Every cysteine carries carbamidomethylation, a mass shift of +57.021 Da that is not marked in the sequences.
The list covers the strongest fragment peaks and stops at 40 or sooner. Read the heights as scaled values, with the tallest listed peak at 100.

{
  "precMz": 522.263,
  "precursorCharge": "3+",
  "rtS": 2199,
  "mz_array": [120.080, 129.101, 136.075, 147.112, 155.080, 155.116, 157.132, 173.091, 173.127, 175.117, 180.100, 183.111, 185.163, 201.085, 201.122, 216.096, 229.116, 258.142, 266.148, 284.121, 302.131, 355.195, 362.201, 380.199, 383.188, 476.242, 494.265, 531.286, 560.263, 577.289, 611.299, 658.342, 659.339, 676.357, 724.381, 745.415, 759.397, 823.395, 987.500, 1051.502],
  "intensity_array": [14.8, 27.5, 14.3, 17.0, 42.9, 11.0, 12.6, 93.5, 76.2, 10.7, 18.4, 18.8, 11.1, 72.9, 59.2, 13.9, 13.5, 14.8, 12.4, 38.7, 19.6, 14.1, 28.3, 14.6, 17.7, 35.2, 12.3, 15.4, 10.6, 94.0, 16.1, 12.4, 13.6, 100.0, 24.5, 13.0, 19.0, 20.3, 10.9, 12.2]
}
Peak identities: 147.11: y1 +K, 362.20: y3 +SQ, 476.24: y4 +N, 577.29: y5 +T, 676.36: y6 +V, 823.40: y7 +M[Oxidation], 1051.50: y9 +DL, 201.09: b2 +AE, 302.13: b3 +T, 129.10: y1-H2O, 258.14: y2-NH3, 560.26: y5-NH3, 658.34: y6-H2O, 759.40: y7-CH4SO, 987.50: y9-CH4SO, 284.12: b3-H2O, 383.19: b4-H2O, 611.30: b6-H2O, 724.38: b7-H2O, 173.09: a2, 173.13: internal TV-CO, 183.11: internal TV-H2O, 201.12: internal TV, 216.10: internal TN, 229.12: internal LD
Peptide candidates:
1. AETVLDLM[Oxidation]VTNSQK 99%
Explained intensity: 79%
Bonds covered: 9 of 13
Protein: Ankyrin repeat and SOCS box protein 6 (ASB6, Q9NWX5)
Position in protein: 326-339
Neutral mass: 1563.767 Da
Residues the ladder does not order: A1-E2, V4-L5, D6-L7, S12-Q13

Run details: Organism: Homo sapiens. Cleavage enzyme: trypsin. Fragmentation by HCD.